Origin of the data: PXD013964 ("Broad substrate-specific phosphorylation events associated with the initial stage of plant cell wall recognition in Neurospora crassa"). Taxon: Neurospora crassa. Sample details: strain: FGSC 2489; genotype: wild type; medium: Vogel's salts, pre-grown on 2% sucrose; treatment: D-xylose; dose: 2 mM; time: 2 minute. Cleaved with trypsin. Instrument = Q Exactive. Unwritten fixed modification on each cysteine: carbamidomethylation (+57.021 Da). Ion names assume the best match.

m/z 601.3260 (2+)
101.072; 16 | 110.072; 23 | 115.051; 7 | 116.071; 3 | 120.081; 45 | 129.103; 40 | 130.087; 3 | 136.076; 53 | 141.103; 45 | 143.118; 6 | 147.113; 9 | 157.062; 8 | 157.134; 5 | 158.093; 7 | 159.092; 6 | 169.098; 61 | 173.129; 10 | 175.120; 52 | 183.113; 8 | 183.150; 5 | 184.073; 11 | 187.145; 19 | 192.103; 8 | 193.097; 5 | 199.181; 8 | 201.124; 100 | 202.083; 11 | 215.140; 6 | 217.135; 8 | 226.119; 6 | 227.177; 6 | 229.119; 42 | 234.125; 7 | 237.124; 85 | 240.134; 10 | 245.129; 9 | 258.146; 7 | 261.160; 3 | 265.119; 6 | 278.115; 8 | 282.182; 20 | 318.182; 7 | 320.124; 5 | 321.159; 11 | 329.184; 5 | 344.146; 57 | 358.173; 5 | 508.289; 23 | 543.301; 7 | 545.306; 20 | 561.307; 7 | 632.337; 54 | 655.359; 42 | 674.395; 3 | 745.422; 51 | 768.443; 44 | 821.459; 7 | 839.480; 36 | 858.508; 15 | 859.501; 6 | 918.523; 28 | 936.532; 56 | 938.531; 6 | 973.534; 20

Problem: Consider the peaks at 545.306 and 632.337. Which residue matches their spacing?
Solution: Subtraction gives 87.031, which matches the residue mass of serine (S) (87.032).

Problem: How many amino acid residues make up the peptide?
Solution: Residues: 11.

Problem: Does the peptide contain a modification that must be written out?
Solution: No modification to report.

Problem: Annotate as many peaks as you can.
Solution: y1-NH3 = 158.093, y1 = 175.120, a2 = 201.124, b2 = 229.119, internal LSG-H2O = 240.134, internal LSG = 258.146, internal SGLA = 329.184, b3 = 344.146, y3-NH3 = 358.173, y5 = 545.306, y6 = 632.337, y7 = 745.422, y8 = 858.508, y9 = 973.534

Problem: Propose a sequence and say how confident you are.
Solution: DLDILSGLAER
Estimated confidence: secure, 99%

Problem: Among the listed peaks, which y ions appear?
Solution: y1, y5, y6, y7, y8 and y9.

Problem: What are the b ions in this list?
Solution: b2 and b3.